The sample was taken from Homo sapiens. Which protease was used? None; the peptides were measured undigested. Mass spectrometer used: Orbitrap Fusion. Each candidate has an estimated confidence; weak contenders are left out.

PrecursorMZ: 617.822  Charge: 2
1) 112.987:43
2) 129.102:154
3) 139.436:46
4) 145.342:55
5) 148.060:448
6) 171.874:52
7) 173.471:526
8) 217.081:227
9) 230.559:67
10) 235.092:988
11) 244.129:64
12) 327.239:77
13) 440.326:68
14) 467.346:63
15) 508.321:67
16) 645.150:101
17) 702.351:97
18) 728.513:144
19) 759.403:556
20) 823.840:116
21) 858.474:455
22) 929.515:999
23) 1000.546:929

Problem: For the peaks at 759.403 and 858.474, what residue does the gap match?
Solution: The residue matching the gap of 99.071 is valine (V), residue mass 99.068.

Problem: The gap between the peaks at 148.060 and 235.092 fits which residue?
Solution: The two peaks differ by 87.032; this matches serine (S), residue mass 87.032.

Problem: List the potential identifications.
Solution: KVVIGM(+15.99)DVAASE [confident, 99%]

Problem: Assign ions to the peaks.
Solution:
ion	m/z
y1	148.06
y2-H2O	217.08
y2	235.09
b3	327.24
b4	440.33
b7	759.40
b8	858.47
b9	929.52
b10	1000.55

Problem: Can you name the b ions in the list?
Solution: b3, b4, b7, b8, b9 and b10.

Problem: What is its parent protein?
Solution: Beta-enolase (ENO3, P13929), residues 239 to 250; it is shared, with other genes numbering 1.

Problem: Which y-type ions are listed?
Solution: y1 and y2.

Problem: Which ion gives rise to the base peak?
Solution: m/z 929.515 is b9: the first 9 residues (KVVIGMDVA), charge 1+.